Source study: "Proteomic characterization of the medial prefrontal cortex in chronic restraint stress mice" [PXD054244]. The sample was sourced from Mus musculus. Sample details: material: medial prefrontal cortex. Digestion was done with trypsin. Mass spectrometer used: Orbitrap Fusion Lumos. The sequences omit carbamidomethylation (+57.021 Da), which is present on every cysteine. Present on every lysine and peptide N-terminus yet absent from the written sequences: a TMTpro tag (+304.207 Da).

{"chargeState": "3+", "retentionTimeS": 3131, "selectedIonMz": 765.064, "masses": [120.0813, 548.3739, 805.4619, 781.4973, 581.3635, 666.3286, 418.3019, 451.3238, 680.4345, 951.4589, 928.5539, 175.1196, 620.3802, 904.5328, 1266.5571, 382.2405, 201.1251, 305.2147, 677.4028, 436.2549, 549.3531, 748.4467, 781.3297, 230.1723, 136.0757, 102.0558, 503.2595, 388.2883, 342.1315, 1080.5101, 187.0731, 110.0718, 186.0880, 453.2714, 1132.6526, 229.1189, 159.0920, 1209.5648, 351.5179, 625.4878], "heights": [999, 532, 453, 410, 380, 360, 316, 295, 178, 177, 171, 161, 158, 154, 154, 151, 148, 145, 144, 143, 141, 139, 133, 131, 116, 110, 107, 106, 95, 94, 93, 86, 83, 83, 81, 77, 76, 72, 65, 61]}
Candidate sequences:
1) LYVTFVGEEGLDYSGPSR (near certain)
PTMs: only the fixed ones; Molecular formula: C98[13C]7H158N22[15N]2O33; Matched intensity: 50%; Bond coverage: 10 of 17; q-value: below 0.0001; Measured neutral mass: 2292.170 Da; Residues the ladder does not order: T4-F5, G7-E8, G10-D12, S14-S17
Marked peaks:
m/z 120.08: Imm-F
m/z 581.36: b(2)
m/z 666.33: y(6)
m/z 418.30: b(1)
m/z 680.43: b(3)
m/z 951.46: y(9)
m/z 928.55: b(5)
m/z 175.12: y(1)
m/z 1266.56: y(12)
m/z 201.13: int(VT)
m/z 305.21: tag ion
m/z 136.08: Imm-Y
m/z 102.06: Imm-E
m/z 503.26: y(5)
m/z 1080.51: y(10)
m/z 187.07: int(GE)
m/z 229.12: int(LD)
Probably co-isolated: MIAGQVLDINLAAEPK (3+), giving y(1) 451.32, y(2) 548.37, b(3) 620.38, b(4) 677.40, b(5) 805.46, b(6) 904.53